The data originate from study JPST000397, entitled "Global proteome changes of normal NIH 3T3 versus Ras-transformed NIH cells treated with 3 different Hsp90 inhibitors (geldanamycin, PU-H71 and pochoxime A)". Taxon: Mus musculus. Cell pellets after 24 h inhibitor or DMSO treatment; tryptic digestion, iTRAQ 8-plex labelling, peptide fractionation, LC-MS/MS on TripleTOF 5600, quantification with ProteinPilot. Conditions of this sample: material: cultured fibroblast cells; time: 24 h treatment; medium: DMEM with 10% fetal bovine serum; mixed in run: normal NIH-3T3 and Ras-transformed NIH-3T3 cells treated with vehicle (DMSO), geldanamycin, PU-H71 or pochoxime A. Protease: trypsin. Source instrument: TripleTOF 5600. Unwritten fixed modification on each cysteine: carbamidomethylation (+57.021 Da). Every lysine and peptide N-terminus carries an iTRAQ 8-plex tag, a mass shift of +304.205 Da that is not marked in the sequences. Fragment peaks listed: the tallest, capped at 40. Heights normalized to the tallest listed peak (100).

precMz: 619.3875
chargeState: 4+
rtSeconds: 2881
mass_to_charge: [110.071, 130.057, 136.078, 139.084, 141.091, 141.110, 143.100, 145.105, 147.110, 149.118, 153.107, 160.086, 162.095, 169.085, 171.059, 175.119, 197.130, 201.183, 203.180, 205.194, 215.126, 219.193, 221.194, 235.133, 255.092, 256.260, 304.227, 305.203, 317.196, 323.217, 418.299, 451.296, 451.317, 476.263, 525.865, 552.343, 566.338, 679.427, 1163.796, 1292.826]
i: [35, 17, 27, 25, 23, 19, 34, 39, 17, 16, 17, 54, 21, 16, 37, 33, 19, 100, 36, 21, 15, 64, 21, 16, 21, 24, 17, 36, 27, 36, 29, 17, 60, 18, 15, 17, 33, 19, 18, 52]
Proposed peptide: LKTVLELQYVLDK
Estimated confidence: confident, 99%
Calculated mass: 2473.5288 Da | Precursor error: -3.2 ppm | Explained intensity: 22% | Bond coverage: 7 of 12 | Species: Mus musculus | Stretches of unproven order: K2-V4, L7-V10
Peak assignments:
451.32: y1
1292.83: b6
566.34: y2
418.30: b1
136.08: immonium Y
679.43: y3
1163.80: b5
525.87: b4 2+